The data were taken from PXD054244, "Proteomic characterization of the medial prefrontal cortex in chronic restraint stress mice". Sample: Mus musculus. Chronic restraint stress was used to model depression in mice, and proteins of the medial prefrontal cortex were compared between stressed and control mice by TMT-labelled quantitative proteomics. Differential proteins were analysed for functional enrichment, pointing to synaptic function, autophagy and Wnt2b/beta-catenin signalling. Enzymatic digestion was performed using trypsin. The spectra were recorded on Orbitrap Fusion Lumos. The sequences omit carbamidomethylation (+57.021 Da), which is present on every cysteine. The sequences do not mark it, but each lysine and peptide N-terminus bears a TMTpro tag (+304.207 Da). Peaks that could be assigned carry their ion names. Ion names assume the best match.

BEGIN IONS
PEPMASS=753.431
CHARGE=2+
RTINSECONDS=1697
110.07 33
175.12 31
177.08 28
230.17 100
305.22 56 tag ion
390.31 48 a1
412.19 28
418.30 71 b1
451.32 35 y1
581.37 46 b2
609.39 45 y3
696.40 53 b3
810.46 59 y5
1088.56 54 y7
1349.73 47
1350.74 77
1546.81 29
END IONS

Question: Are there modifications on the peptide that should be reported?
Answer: No modifications to list.

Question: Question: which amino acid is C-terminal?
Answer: That is lysine (K).

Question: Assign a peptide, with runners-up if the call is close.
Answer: {"IYDSNTGK": "98%"}

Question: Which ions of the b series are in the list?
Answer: b1, b2 and b3.